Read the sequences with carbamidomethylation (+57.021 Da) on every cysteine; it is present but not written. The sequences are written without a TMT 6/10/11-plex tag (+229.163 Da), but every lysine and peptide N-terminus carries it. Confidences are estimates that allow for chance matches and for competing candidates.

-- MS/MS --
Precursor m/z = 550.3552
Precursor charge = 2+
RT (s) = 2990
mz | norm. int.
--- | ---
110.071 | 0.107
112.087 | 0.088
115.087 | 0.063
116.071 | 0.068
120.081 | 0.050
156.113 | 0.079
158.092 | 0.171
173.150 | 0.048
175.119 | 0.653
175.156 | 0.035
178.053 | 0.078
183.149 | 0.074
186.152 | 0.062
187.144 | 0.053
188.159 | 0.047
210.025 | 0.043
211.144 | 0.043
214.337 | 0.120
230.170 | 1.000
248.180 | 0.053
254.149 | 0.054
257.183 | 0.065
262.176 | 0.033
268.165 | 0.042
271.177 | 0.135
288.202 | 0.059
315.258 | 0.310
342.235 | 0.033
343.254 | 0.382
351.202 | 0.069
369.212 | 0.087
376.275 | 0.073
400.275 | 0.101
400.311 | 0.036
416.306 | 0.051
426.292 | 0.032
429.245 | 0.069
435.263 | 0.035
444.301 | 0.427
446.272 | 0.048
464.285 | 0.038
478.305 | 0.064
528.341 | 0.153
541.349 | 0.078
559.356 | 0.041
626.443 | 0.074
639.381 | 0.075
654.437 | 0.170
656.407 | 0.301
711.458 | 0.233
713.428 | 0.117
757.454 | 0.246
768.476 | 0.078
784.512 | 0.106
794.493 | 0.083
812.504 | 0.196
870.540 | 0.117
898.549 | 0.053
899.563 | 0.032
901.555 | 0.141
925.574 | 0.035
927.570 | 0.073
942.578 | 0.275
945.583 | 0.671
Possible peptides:
1. ITPLGTLR 0.99
Chemical formula: C47[13C]4H91N12[15N]O13
Monoisotopic mass: 1098.6964 Da
Mass error: -0.5 ppm
Share of listed intensity explained: 62%
Backbone bonds with an ion: 7 of 7
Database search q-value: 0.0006
Identified fragments: 175.119 -> y1, 288.202 -> y2, 446.272 -> y4, 559.356 -> y5, 656.407 -> y6, 757.454 -> y7, 343.254 -> b1, 444.301 -> b2, 541.349 -> b3, 654.437 -> b4, 711.458 -> b5, 812.504 -> b6, 158.092 -> y1-NH3, 271.177 -> y2-NH3, 429.245 -> y4-NH3, 639.381 -> y6-NH3, 426.292 -> b2-H2O, 794.493 -> b6-H2O, 315.258 -> a1, 416.306 -> a2, 626.443 -> a4, 784.512 -> a6, 183.149 -> int PL-CO, 211.144 -> int PL, 268.165 -> int PLG, 369.212 -> int TPLG, 112.087 -> immonium R-NH3, 230.170 -> tag ion

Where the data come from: Protein digestion was performed with trypsin.